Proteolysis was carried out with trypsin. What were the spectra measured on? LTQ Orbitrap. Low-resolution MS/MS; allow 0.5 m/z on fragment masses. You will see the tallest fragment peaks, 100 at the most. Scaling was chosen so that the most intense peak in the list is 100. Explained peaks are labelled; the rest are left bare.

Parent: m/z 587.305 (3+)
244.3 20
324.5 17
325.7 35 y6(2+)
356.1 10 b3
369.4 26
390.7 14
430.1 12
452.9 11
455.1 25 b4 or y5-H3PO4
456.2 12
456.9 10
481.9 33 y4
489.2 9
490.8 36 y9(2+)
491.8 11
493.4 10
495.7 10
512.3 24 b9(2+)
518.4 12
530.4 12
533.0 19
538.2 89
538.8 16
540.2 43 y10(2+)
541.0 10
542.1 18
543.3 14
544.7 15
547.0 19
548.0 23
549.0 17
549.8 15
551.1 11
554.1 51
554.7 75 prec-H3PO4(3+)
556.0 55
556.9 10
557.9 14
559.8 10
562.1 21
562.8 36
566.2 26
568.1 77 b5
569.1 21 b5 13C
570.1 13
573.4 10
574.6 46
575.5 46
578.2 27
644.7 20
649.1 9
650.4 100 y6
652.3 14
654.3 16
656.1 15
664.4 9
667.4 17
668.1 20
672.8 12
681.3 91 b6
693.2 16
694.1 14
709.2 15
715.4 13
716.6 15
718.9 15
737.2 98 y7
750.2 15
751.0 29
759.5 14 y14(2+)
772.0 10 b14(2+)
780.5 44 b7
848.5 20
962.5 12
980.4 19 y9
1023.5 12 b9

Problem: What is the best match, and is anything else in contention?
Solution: {"NQLVLIVNESPAS(ph)PAK": "very high, 98%"}

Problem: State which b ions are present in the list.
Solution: b3, b5, b6, b7, b9 and b14.